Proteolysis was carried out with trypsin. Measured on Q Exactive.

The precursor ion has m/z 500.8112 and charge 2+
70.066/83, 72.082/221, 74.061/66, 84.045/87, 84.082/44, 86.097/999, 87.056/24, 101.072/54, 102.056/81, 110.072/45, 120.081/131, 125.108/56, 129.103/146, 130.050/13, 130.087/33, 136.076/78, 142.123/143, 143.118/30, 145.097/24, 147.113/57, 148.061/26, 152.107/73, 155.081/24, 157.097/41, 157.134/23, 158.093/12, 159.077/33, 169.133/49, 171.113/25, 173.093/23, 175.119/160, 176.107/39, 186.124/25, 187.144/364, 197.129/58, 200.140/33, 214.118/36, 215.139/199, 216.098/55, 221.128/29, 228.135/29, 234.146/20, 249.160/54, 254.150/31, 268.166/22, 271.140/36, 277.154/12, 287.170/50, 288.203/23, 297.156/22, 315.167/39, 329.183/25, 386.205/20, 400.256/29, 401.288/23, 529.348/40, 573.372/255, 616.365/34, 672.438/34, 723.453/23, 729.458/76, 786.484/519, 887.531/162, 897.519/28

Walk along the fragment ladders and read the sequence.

In neutral form, the 2+ precursor at m/z 500.8112 has a mass of 999.608 Da.

Reading from the C-terminal end, the y series starts at water plus a proton (19.018):
y1 175.119: +156.101 = R
y2 288.203: +113.084 = L/I
y3 401.288: +113.085 = L/I
y5 573.372: +172.084 = a gap consistent with A + T
y6 672.438: +99.066 = V
y7 729.458: +57.020 = G
y8 786.484: +57.026 = G
y9 887.531: +101.047 = T
Last y ion to MH+: 113.08 = L/I

Reading from the N-terminal end, the b series starts at a proton (1.007):
b2 215.139: +214.132 = a gap consistent with L/I + T
b 329.183: +114.044 = perhaps N, or G + G

The steps fix LTGGV[172.084]LLR, where a mass stands for residues that they leave open. Read L as L or I.

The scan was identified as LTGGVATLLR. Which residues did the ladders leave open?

172.084 = AT (calculated 172.085)
Calculated mass 999.608 Da; observed 999.608 Da.

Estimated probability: 0.99
Labelled peaks: y1 (175.12); y2 (288.20); y3 (401.29); y5 (573.37); y6 (672.44); y7 (729.46); y8 (786.48); y9 (887.53); b2 (215.14); b4 (329.18); y1-NH3 (158.09); b2-H2O (197.13); b3-H2O (254.15); a2 (187.14); int GV-CO (129.10); int VA-CO (143.12); int AT-CO (145.10); int AT-H2O (155.08); int GV (157.10); int TG (159.08); int VA (171.11); int AT (173.09); int GGV (214.12); int TGG (216.10); int GVA (228.14); int TGGV (315.17); V immonium (72.08); T immonium (74.06); L/I immonium (86.10)